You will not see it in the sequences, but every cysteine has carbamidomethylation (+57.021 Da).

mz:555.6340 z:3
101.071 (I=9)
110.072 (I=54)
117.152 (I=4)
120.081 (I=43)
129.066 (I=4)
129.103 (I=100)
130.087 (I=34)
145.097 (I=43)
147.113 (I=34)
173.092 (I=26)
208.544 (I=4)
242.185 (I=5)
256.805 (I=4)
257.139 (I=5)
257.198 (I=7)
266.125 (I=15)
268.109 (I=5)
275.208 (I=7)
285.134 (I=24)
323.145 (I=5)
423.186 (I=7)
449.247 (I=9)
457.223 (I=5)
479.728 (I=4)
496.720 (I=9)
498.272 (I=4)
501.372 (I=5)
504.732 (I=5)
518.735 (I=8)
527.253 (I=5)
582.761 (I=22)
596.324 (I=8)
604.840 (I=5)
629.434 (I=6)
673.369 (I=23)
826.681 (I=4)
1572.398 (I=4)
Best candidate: TAFHQEQGHQLLKK - 99%
Modified residues: none; Formula: C74H117N23O21; Calculated mass: 1663.8794 Da; Precursor error: +0.4 ppm; Backbone bonds with an ion: 7 of 13; Order not fixed by the main ion series: T1-A2, Q5-H9
Interpreted peaks:
imm(Q) 101.071
imm(H) 110.072
imm(F) 120.081
y1-H2O+ 129.103
y1-NH3+ 130.087
a2+ 145.097
y1+ 147.113
b2+ 173.092
int(LK) 242.185
int(FH-CO) 257.139
y2-H2O+ 257.198
int(HQ) 266.125
y2+ 275.208
int(FH) 285.134
int(QGH) 323.145
y11+++ 449.247
b4+ 457.223
y12+++ 498.272
y4+ 501.372
b9++ 518.735
b10++ 582.761
y10-NH3++ 596.324
y10++ 604.840
y5+ 629.434
y11++ 673.369

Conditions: The sample comes from Homo sapiens. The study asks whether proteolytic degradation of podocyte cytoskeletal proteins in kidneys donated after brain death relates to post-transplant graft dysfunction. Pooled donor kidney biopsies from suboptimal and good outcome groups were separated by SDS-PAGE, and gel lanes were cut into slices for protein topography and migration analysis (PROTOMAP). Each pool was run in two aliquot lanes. Conditions of this sample: run type: fraction series; material: kidney cortex biopsy, pooled; fraction: gel slice 18. Proteins were digested with trypsin. Measurements were performed with Q Exactive HF as the instrument.